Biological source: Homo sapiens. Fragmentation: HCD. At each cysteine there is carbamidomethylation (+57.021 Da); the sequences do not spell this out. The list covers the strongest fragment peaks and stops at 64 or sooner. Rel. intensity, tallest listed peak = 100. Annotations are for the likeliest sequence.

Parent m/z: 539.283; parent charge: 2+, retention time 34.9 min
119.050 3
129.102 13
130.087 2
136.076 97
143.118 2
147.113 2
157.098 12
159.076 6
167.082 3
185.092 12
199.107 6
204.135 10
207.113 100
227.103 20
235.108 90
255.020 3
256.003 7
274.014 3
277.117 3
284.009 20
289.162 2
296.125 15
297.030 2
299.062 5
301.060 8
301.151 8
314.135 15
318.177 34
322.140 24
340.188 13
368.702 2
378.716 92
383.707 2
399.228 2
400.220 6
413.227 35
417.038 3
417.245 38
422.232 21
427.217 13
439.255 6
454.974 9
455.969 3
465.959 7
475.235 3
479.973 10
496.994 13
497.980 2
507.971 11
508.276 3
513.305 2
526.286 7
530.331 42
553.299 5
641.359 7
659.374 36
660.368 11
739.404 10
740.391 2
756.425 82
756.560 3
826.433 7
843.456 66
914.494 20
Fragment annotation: y1 +K (147.113) | y2 +G (204.135) | y3 +N (318.177) | y4 +V (417.245) | y5 +I (530.331) | y6 +E (659.374) | y7 +P (756.425) | y7(2+) (378.716) | y8 +S (843.456) | y8(2+) (422.232) | y9 +A (914.494) | b2 +YA (235.108) | b3 +S (322.140) | y1-H2O (129.102) | y1-NH3 (130.087) | y3-NH3 (301.151) | y4-NH3 (400.220) | y5-NH3 (513.305) | y6-H2O (641.359) | y7-NH3 (739.404) | y8-NH3 (826.433) | y8-H2O(2+) (413.227) | a2 (207.113) | internal SP-CO (157.098) | internal AS (159.076) | internal SP-H2O (167.082) | internal SP (185.092) | internal PE-CO (199.107) | internal PE (227.103) | internal SPE-H2O (296.125) | internal SPE (314.135) | internal PEI (340.188) | internal SPEI (427.217) | internal PEIV (439.255) | internal PEIVN (553.299) | immonium Y (136.076)
Call: YASPEIVNGK - 99%
Formula: C48H76N12O16 | Calculated monoisotopic mass: 1076.5502 Da | Matched intensity: 86% | Protein match: NUAK family SNF1-like kinase 2 (NUAK2, Q9H093) | Location: 215-224 | Neutral mass: 1076.551 Da